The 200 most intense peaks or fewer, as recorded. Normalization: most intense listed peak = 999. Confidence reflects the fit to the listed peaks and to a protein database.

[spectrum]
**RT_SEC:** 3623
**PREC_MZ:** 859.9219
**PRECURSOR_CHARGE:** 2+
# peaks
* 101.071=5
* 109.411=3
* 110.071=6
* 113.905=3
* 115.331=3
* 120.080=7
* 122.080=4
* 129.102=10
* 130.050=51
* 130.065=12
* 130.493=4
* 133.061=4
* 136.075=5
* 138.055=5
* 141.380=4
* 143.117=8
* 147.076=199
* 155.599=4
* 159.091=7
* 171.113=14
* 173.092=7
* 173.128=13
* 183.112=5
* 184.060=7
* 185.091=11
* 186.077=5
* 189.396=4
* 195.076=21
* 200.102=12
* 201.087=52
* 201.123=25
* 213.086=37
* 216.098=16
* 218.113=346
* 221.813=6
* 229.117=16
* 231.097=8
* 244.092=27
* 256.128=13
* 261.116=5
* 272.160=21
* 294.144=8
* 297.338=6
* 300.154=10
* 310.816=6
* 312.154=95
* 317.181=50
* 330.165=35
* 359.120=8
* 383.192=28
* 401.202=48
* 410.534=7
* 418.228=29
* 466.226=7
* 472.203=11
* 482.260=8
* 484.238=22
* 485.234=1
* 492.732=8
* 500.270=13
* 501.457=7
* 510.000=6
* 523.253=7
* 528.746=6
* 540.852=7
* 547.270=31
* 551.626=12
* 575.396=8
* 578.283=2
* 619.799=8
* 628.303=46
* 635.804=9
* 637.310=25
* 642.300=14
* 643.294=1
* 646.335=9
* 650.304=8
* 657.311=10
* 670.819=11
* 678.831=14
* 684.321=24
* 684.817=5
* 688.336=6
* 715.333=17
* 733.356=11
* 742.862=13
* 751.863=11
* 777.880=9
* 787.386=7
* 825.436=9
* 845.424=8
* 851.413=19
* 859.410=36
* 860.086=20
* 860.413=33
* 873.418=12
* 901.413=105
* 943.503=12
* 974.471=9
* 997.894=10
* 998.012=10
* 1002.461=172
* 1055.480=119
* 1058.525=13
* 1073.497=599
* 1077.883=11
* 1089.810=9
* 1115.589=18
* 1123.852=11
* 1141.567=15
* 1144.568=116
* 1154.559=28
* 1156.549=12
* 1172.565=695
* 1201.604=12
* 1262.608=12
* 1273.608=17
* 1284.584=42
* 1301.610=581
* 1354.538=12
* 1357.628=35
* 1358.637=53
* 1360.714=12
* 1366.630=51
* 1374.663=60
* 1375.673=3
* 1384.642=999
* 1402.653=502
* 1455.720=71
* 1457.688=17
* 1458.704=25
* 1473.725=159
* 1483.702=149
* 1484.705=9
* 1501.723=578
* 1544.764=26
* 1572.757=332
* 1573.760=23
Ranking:
1. NEDLRSWTAVETVAQ 0.99
Mods: none | Bond coverage: 13 of 14 | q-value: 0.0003 | Order not shown by the fragments: N1-E2
Fragment ions:
147.076 → y_1 +Q
218.113 → y_2 +A
317.181 → y_3 +V
418.228 → y_4 +T
547.270 → y_5 +E
646.335 → y_6 +V
1360.714 → y_12
244.092 → b_2 +NE
359.120 → b_3 +D
472.203 → b_4 +L
628.303 → b_5 +R
715.333 → b_6 +S
901.413 → b_7 +W
1002.461 → b_8 +T
1073.497 → b_9 +A
1172.565 → b_10 +V
1301.610 → b_11 +E
1402.653 → b_12 +T
1501.723 → b_13 +V
1572.757 → b_14 +A
130.050 → y_1-NH3
200.102 → y_2-H2O
201.087 → y_2-NH3
300.154 → y_3-NH3
401.202 → y_4-NH3
492.732 → b_8-H2O²⁺
1055.480 → b_9-H2O
1154.559 → b_10-H2O
1284.584 → b_11-NH3
642.300 → b_11-H2O²⁺
1384.642 → b_12-H2O
1483.702 → b_13-H2O
777.880 → b_14-H2O²⁺
216.098 → a_2
873.418 → a_7
974.471 → a_8
1144.568 → a_10
1273.608 → a_11
1374.663 → a_12
1473.725 → a_13
1544.764 → a_14
851.413 → prec-NH3²⁺
143.117 → AV-CO internal
171.113 → AV internal
173.092 → TA internal
173.128 → TV-CO internal
183.112 → TV-H2O internal
201.123 → TV internal
213.086 → ET-H2O internal
229.117 → DL internal
231.097 → ET internal
272.160 → TAV internal
312.154 → VET-H2O internal
330.165 → VET internal
101.071 → Imm-Q
159.091 → Imm-W
1375.673 → a_12+i
1484.705 → b_13-H2O+i
1573.760 → b_14+i

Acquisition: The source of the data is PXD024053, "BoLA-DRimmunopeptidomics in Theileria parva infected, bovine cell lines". The specimen is from Bos taurus. Digestion enzyme: none used.